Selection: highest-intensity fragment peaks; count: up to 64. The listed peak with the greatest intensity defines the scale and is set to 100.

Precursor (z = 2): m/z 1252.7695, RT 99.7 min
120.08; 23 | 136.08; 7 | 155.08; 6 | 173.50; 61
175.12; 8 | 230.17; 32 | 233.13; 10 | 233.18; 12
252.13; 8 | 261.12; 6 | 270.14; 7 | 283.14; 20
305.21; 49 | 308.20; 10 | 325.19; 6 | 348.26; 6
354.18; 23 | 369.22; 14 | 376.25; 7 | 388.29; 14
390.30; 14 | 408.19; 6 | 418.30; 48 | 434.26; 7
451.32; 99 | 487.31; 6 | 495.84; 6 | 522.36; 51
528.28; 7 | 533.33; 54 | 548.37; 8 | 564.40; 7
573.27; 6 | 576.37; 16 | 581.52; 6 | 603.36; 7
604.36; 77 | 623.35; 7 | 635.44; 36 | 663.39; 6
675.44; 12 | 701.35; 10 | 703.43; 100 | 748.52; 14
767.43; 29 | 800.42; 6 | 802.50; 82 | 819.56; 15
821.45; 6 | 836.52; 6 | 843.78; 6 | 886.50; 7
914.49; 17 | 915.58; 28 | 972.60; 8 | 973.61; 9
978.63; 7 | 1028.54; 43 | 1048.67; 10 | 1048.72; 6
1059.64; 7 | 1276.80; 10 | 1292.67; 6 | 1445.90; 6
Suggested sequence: [+304.2071]-LDAVVIGSGIGGLASAAILAK[+304.2071]
Probability correct: 99%
Molecular formula: C101[13C]14H200N24[15N]4O32; Explained intensity: 59%; Cleavages seen: 14 of 20; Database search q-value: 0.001; Source protein: All-trans-retinol 13,14-reductase (Retsat, A0ABK0LTG2); Position in protein: 67-87; Organism: Rattus norvegicus
Interpreted peaks:
  451.32 y(1)
  522.36 y(2)
  635.44 y(3)
  748.52 y(4)
  819.56 y(5)
  1048.67 y(8)
  1445.90 y(13)
  418.30 b(1)
  533.33 b(2)
  604.36 b(3)
  703.43 b(4)
  802.50 b(5)
  915.58 b(6)
  972.60 b(7)
  1059.64 b(8)
  390.30 a(1)
  576.37 a(3)
  675.44 a(4)
  305.21 cleaved tag
  973.61 b(7) M+1

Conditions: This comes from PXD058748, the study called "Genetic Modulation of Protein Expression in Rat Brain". Sample origin: Rattus norvegicus. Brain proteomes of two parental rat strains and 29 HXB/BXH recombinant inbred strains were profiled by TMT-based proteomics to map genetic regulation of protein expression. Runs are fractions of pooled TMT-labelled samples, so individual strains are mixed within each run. Sample details: material: whole brain. enzyme=trypsin. Fragmentation was carried out by HCD, with Orbitrap Fusion as the instrument.